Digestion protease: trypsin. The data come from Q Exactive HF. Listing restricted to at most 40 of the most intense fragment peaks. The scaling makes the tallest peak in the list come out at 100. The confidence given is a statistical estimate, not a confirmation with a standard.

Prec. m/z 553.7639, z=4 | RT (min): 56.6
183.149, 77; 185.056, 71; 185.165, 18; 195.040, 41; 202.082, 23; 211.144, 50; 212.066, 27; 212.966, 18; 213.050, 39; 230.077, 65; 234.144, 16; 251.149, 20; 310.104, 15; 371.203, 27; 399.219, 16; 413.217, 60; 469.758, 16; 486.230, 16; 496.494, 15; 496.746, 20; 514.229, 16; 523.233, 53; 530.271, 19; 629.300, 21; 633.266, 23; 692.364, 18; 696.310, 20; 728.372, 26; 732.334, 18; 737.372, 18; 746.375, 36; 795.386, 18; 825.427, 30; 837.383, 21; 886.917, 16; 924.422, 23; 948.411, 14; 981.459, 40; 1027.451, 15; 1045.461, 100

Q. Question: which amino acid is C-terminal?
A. Lysine, written K.

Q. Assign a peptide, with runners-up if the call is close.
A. DNPLVNYTHLPSEVM(+15.99)DHSK [almost certain]

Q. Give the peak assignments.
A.
- y2, 234.144
- y3, 371.203
- y4, 486.230
- y5, 633.266
- y6, 732.334
- y8, 948.411
- y9, 1045.461
- y9^2, 523.233
- y14^2, 837.383
- y15^2, 886.917
- y17^4, 496.494
- b2, 230.077
- y9-CH4SO, 981.459
- y9-H2O, 1027.451
- y9-H2O^2, 514.229
- b2-H2O, 212.066
- b2-NH3, 213.050
- b3-NH3, 310.104
- a2, 202.082
- int(PL-CO), 183.149
- int(PL), 211.144
- int(HL), 251.149
- y17^4 M+1, 496.746